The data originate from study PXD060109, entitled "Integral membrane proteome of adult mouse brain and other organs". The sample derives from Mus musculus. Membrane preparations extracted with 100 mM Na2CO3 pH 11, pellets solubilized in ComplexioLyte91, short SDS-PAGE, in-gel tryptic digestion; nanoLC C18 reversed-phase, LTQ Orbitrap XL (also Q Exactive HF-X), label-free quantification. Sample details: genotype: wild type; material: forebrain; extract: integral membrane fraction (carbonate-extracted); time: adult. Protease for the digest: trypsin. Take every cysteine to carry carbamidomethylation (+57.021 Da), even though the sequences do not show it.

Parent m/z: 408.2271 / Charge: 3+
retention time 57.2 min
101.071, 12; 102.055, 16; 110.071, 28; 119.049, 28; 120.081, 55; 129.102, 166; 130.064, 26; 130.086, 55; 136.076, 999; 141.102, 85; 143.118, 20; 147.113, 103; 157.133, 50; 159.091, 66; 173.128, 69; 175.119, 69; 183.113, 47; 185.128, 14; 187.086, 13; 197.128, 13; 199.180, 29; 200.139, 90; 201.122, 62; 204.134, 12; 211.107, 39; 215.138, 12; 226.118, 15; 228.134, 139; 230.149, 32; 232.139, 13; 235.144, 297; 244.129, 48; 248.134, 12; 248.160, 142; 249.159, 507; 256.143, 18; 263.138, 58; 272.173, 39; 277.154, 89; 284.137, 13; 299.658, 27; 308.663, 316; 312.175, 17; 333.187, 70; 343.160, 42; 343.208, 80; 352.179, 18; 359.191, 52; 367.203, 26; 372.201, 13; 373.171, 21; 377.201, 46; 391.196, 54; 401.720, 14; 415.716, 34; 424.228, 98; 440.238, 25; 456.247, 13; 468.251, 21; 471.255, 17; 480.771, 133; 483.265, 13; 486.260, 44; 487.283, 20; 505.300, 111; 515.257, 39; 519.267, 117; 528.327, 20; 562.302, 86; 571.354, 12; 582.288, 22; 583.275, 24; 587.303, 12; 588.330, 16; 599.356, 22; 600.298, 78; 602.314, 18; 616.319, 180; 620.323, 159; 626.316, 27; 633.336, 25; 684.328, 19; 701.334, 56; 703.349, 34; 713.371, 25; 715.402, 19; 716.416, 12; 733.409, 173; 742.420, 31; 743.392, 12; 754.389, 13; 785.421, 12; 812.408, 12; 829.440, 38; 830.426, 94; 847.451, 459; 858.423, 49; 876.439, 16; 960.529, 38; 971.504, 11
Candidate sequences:
1. VYINLDKETK (confidence 0.99)
Monoisotopic mass: 1221.6605 Da
Precursor mass error: -0.8 ppm
Share of listed intensity explained: 65%
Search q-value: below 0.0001
Protein: NADH dehydrogenase [ubiquinone] iron-sulfur protein 6, mitochondrial (Ndufs6, P52503)
Protein positions: 91-100
Measured neutral mass: 1221.659 Da
Residues the ladder does not order: none
Fragment annotation: imm. E 102.055; y1-H2O 129.102; y1-NH3 130.086; imm. Y 136.076; y1 147.113; int IN-CO 200.139; int IN 228.134; y2-H2O 230.149; a2 235.144; int DK 244.129; y2 248.160; int YI-CO 249.159; b2 263.138; int YI 277.154; int NLD 343.160; y3-H2O 359.191; y6++ 367.203; int DKE 373.171; y3 377.201; int YIN 391.196; y7-NH3++ 415.716; y7++ 424.228; int INLD 456.247; int NLDK 471.255; y8++ 480.771; y4-H2O 487.283; y4 505.300; y9++ 562.302; y5-H2O 602.314; y5 620.323; y6-H2O 715.402; y6 733.409; b7-NH3 829.440; y7-NH3 830.426; y7 847.451; y8 960.529